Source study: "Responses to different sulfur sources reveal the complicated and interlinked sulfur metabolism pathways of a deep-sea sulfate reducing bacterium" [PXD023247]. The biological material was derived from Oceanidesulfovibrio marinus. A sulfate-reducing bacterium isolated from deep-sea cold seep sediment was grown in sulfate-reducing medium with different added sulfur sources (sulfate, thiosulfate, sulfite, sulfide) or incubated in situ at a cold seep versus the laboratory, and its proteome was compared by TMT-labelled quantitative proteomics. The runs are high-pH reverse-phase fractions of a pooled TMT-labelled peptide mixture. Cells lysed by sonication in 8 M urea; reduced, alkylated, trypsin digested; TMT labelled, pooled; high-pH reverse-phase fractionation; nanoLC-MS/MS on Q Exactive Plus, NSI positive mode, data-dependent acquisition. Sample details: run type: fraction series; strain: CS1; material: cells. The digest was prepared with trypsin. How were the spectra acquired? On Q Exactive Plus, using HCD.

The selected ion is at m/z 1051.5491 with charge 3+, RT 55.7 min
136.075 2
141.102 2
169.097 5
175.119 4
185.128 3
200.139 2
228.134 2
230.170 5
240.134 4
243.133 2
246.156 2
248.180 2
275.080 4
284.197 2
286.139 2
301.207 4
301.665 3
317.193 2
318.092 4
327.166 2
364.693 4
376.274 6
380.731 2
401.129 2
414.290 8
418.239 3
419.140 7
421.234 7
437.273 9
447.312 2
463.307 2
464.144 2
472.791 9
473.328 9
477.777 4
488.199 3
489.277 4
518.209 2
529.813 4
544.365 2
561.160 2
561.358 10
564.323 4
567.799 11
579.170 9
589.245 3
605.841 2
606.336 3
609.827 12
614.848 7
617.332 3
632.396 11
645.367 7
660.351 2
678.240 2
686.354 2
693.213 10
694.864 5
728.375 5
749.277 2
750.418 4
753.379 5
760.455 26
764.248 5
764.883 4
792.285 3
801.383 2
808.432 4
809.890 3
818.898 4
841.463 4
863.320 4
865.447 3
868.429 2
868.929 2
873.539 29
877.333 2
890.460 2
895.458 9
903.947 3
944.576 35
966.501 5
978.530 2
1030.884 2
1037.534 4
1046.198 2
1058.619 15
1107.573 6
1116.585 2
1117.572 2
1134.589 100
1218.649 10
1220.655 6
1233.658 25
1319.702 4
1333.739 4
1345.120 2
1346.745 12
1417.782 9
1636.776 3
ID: [+229.1629]-ALFAQLANC[+57.0215]TSDDVAIVPAASYGVATAAR
P(correct): 99%
Calculated mass: 3151.6175 Da; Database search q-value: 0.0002; Protein match: Aminotransferase class V-fold PLP-dependent enzyme (E8L03_05580, A0ABX6NCW0); Location: 61-89; Order taken from the database: S11-D13, G23-V24
Peak identities: 1134.589 y12, 944.576 b7, 873.539 b6, 760.455 b5, 1233.658 y13, 1058.619 b8, 1346.745 y14, 567.799 y12^2, 632.396 b4, 561.358 b3, 1218.649 b9, 895.458 y9, 1417.782 y15, 414.290 b2, 645.367 y7, 419.140 TSDD internal, 169.097 PA internal, 230.170 tag ion, 966.501 y10, 175.119 y1, 1037.534 y11, 808.432 y8, 1319.702 b10, 750.418 y16-17^2, 240.134 PAA internal, 301.207 b1, 318.092 SDD internal, 275.080 NC[+57.0215] internal, 489.277 y5, 865.447 y18-17^2, 418.239 y4, 1636.776 b13, 185.128 LA internal, 617.332 y13^2, 317.193 y3, 141.102 PA-28 internal, 1117.572 y12-17, 286.139 DVA internal, 246.156 y2, 327.166 PAAS internal, 136.075 imm Y, 1116.585 y12-18, 228.134 GVA internal, 284.197 VAI internal, 464.144 C[+57.0215]TSD internal